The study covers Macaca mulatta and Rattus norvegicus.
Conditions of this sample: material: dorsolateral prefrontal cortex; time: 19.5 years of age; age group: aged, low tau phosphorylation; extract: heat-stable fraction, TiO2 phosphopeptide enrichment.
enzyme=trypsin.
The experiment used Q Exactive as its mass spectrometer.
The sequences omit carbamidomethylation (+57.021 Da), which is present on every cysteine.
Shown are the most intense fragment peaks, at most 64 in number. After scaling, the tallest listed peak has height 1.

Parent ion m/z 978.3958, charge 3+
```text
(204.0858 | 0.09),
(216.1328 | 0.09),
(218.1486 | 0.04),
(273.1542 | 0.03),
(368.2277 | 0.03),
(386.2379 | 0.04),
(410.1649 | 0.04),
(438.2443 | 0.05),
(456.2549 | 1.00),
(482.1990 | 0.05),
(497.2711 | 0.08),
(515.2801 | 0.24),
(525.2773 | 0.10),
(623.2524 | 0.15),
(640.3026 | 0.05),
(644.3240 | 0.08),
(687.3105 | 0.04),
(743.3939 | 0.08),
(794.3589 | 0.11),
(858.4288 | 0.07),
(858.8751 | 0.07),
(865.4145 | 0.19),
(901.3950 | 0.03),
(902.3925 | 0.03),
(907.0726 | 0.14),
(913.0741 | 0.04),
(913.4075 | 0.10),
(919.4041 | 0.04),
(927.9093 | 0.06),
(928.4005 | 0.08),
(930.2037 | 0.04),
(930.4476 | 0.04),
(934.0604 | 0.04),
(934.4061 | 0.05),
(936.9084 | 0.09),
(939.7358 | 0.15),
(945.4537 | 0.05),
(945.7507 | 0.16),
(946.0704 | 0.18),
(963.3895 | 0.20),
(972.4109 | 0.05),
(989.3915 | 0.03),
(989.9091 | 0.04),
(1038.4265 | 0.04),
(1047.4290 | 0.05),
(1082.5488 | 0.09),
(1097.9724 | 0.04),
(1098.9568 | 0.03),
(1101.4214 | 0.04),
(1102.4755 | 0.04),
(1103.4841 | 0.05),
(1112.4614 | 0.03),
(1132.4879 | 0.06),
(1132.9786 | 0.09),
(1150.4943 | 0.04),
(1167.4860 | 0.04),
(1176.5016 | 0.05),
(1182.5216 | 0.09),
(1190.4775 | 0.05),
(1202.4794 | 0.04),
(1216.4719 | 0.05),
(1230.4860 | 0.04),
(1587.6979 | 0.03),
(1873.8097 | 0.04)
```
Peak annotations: internal SK (216.1328), internal GSK (273.1542), b4-H2O+ (368.2277), b4+ (386.2379), y4-H2O+ (438.2443), y4+ (456.2549), y8++ (482.1990), b5-H2O+ (497.2711), b5+ (515.2801), y5-H3PO4+ (525.2773), y5+ (623.2524), y6-H3PO4+ (640.3026), b6+ (644.3240), b12++ (687.3105), b7+ (743.3939), b14++ (794.3589), b15++ (858.8751), y8-H3PO4+ (865.4145), b16++ (902.3925), b17-H3PO4++ (936.9084), y8+ (963.3895), y17-H3PO4++ (989.3915), b10+ (1102.4755), b10+ M+1 (1103.4841), b21-H3PO4++ (1190.4775), b14+ (1587.6979)
Top candidate: LGSKEEVDEDRDVDESS[+79.9663]PQDS[+79.9663]PPSR
Certainty: probable
Modifications: phosphorylation on S17 and phosphorylation on S21 | Formula: C111H179N33O56P2 | Monoisotopic mass: 2932.1649 Da | Error: +0.2 ppm | Bonds covered: 12 of 24 | Observed mass: 2932.166 Da | Order taken from the database: L1-K4, D8-D10, R11-D12, V13-D14, P18-D20, P22-R25